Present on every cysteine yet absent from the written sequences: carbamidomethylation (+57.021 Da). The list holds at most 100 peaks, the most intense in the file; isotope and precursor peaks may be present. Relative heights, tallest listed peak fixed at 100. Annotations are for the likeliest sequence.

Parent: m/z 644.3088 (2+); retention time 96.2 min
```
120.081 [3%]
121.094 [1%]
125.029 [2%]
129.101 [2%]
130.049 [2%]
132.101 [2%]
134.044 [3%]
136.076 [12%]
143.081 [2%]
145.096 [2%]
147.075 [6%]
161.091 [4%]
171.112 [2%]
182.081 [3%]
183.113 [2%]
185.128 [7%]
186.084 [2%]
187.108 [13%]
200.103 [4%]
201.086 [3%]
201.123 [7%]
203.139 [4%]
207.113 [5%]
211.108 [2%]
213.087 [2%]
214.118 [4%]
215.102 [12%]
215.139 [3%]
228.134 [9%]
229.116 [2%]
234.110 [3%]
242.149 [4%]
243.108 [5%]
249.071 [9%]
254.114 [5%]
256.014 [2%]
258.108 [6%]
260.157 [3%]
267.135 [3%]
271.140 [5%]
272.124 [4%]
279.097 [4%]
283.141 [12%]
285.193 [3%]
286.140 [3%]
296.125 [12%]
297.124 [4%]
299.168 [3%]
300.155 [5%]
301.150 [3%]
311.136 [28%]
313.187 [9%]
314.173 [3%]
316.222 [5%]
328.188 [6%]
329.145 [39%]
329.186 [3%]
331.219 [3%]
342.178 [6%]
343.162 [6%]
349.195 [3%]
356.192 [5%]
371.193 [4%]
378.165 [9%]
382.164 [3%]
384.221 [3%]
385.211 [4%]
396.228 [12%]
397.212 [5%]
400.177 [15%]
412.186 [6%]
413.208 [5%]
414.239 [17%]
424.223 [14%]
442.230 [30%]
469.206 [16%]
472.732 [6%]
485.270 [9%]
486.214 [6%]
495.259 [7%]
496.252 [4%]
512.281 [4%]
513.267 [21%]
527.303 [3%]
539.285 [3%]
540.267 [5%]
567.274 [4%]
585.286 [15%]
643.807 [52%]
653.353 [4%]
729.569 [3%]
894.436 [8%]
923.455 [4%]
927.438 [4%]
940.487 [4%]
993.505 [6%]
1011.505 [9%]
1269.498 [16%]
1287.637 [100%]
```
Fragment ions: 134.044 [y1]; 249.071 [y2]; 229.116 [b2]; 300.155 [b3]; 486.214 [b5]; 585.286 [b6]; 940.487 [b9]; 211.108 [b2-H2O]; 567.274 [b6-H2O]; 923.455 [b9-NH3]; 201.123 [a2]
Shortlist:
#1 EVADAVINQVDD [70%]
#2 something unlisted [30%]

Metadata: This one is from Schaalia odontolytica. Experimental condition: material: cell wall; medium: brain heart infusion (BHI) broth; time: 24 h growth; extract: mutanolysin-released cell wall proteins. Protease: trypsin. Acquired on Orbitrap Fusion.